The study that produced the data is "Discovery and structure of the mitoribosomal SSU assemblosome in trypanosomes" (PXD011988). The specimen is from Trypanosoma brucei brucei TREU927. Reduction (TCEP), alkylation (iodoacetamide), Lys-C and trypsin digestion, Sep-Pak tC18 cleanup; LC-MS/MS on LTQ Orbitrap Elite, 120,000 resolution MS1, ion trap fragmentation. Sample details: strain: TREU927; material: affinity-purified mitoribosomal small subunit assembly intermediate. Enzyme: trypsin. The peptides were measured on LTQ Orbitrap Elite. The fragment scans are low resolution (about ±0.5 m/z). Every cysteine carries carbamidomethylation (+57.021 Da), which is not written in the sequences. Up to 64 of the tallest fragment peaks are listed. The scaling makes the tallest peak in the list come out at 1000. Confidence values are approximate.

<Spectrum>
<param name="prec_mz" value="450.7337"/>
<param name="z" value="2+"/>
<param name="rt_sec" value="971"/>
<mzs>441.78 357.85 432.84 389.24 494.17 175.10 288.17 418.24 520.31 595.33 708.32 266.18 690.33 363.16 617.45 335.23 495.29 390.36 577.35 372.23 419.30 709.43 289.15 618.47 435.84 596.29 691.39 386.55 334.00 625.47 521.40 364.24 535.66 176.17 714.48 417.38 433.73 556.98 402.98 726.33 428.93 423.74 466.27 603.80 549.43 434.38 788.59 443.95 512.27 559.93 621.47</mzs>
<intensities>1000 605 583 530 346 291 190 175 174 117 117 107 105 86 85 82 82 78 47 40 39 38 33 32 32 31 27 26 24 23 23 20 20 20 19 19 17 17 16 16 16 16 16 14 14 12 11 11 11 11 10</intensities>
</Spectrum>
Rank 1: EGPPMTLR - 99%
Mods: none
Monoisotopic mass: 899.4535 Da
Backbone bonds with an ion: 6 of 7
Taxon: Trypanosoma brucei
Precursor neutral mass: 899.453 Da
Order taken from the database: E1-G2
Interpreted peaks:
y1+: 175.10
y2+: 288.17
y3+: 389.24
y4+: 520.31
y5+: 617.45
y6++: 357.85
y3-NH3+: 372.23
b3-H2O+: 266.18
b4-H2O+: 363.16
b5-H2O+: 494.17
b6-H2O+: 595.33
b7-H2O+: 708.32
prec-H2O++: 441.78
b4-H2O+ iso1: 364.24
y3+ iso1: 390.36
b5-H2O+ iso1: 495.29
y4+ iso1: 521.40
b6-H2O+ iso1: 596.29
y5+ iso1: 618.47
b7-H2O+ iso1: 709.43